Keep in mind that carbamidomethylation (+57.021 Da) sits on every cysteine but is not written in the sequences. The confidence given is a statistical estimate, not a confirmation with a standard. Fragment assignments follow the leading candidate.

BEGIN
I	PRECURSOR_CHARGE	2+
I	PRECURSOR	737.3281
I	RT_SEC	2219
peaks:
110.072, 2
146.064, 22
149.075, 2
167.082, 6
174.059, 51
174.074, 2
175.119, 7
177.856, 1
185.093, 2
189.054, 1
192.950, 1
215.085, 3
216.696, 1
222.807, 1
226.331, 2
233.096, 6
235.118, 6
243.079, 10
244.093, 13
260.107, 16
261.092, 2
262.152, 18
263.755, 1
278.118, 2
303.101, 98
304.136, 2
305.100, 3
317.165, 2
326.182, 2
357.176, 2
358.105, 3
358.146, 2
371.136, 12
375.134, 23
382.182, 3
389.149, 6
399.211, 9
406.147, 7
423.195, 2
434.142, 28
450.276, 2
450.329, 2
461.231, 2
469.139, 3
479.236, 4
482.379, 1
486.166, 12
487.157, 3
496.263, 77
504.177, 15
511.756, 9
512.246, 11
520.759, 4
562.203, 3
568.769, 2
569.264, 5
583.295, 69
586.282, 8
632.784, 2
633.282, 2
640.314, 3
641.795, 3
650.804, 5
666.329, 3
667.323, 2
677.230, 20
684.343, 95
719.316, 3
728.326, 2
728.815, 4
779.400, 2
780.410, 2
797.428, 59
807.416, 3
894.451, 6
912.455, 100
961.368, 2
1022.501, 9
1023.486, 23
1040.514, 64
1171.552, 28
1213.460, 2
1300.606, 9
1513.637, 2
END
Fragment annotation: 175.119 y1 +R; 262.152 y2 +S; 399.211 y3 +H; 496.263 y4 +P; 583.295 y5 +S; 684.343 y6 +T; 797.428 y7 +L; 912.455 y8 +D; 1040.514 y9 +Q; 520.759 y9^2; 1171.552 y10 +M; 586.282 y10^2; 1300.606 y11 +E; 650.804 y11^2; 174.059 b1 +[Acetyl]-M; 303.101 b2 +E; 434.142 b3 +M; 562.203 b4 +Q; 677.230 b5 +D; 382.182 y3-NH3; 479.236 y4-NH3; 666.329 y6-H2O; 667.323 y6-NH3; 894.451 y8-H2O; 1022.501 y9-H2O; 1023.486 y9-NH3; 511.756 y9-H2O^2; 512.246 y9-NH3^2; 641.795 y11-H2O^2; 961.368 b8-NH3; 146.064 a1; 406.147 a3; 728.326 precursor-H2O^2; 728.815 precursor-NH3^2; 167.082 internal-SP-H2O; 185.093 internal-SP; 233.096 internal-EM-CO; 235.118 internal-PH; 243.079 internal-EM-H2O; 244.093 internal-QD; 260.107 internal-MQ; 261.092 internal-EM; 357.176 internal-QDL; 371.136 internal-EMQ-H2O; 375.134 internal-MQD; 389.149 internal-EMQ; 504.177 internal-EMQD; 110.072 immonium H
Proposed sequence: [Acetyl]-MEMQDLTSPHSR
Conf.: 99%
Modifications: acetylation on the N-terminus
Precursor error: +1.9 ppm
Bond coverage: 11 of 11
From protein: Protein phosphatase EYA1 (EYA1, Q99502)
Neutral mass: 1472.642 Da
Residues the ladder does not order: none

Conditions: Taxonomy: Homo sapiens. The digesting enzyme was trypsin. Ions fragmented via HCD.